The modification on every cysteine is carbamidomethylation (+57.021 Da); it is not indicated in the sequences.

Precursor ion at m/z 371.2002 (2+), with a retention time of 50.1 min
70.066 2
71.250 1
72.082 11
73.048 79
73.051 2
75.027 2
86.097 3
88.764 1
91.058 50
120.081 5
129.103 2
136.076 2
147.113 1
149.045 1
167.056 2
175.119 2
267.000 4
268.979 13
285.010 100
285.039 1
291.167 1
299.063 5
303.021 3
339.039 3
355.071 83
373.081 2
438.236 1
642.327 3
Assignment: VGFFGSK, high
PTMs: none; Formula: C36H52N8O9; Theoretical neutral mass: 740.3857 Da; Mass error: +0.2 ppm; Explained intensity: 6%; Cleavages seen: 4 of 6; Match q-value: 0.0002; Organism: Homo sapiens; Observed mass: 740.386 Da; Residues whose order the peaks leave open: G2-F3, G5-S6
Marked peaks: 72.082 (imm V) | 120.081 (imm F) | 129.103 (a2) | 147.113 (y1) | 291.167 (y3) | 438.236 (y4) | 642.327 (y6)

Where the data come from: The sample was sourced from Homo sapiens. Sample conditions: time: 7 h; method: label-free. The enzyme used for digestion was trypsin. These are HCD spectra.